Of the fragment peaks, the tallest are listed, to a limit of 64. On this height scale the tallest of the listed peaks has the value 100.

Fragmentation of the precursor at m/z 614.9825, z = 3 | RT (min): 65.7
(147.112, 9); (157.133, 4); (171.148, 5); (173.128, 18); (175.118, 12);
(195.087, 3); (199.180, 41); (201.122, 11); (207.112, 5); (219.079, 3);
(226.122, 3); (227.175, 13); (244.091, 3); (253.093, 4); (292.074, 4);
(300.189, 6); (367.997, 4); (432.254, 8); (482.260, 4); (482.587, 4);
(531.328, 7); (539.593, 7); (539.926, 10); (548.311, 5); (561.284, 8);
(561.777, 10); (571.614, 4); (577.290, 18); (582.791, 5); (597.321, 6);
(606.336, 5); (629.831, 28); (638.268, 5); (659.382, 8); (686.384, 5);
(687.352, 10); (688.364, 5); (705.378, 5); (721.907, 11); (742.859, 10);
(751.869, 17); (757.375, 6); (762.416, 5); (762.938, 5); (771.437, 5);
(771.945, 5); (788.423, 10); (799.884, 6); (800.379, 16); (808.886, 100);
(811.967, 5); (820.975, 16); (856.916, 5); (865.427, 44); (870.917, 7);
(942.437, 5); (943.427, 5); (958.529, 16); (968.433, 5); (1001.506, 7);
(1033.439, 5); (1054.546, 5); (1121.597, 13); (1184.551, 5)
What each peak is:
808.89	y13(2+)
865.43	y14(2+)
199.18	a2
629.83	y10(2+)
577.29	y14(3+)
751.87	y12(2+)
958.53	y8
800.38	y13-NH3(2+)
1121.60	y9
227.18	b2
175.12	y1
788.42	y6
539.93	y13(3+)+i
687.35	y11(2+)
742.86	y12-H2O(2+)
659.38	y5
432.25	y3
539.59	y13(3+)
531.33	y4
799.88	y13-H2O(2+)
856.92	y14-NH3(2+)
942.44	b8
1184.55	b10
253.09	internal DH
244.09	internal NE
Proposed peptide: ILNEDHYGLEQVKER (prob. 99%)
Explained intensity: 64%
Observed mass: 1841.926 Da

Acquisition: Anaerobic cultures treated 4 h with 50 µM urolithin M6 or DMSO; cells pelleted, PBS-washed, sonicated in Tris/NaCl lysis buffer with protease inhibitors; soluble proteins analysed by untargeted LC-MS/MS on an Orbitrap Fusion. Recorded for this sample: material: cell lysate; treatment: vehicle (DMSO); time: 4 h. Enzymatic digestion was performed using trypsin. Instrument used: Orbitrap Fusion.